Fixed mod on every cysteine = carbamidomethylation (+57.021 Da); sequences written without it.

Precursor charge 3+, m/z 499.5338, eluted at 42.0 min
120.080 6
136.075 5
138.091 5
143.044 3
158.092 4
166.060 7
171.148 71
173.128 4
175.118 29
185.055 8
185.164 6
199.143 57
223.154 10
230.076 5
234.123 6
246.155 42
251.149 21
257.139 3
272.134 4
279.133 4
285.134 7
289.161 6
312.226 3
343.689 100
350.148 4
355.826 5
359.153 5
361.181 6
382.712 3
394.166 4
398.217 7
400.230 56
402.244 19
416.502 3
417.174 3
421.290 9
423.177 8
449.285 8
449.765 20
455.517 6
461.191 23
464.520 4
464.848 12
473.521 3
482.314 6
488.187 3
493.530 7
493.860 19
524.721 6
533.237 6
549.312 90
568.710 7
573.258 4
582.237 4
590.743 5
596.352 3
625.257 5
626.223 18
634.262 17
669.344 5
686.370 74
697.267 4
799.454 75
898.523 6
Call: DNSDQIVNPDDAR with a calcium ion in place of two protons (+37.947 Da) (unlocalised), probability 90%
Observed mass: 1495.580 Da
What each peak is:
ion	m/z
y2	246.155
y1	175.118
y12³⁺	461.191
precursor-NH3³⁺	493.860
y11²⁺	634.262
y11³⁺	423.177
precursor-H2O³⁺	493.530
y3	361.181
y9²⁺	533.237
y9-NH3²⁺	524.721
b2	230.076
y11-H2O²⁺	625.257
y10²⁺	590.743
y10³⁺	394.166
y10-NH3²⁺	582.237
y1-NH3	158.092

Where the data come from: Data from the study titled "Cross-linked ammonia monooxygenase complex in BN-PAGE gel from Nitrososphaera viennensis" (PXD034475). The sample was obtained from Nitrososphaera viennensis EN76. The sample: strain: EN76; material: membrane protein complex (ammonia monooxygenase band); treatment: DSSO cross-linking; medium: freshwater medium with ammonium chloride and pyruvate, continuous culture; extract: DDM membrane extract, BN-PAGE band 7. The digestion used trypsin. These are HCD spectra acquired on Q Exactive HF.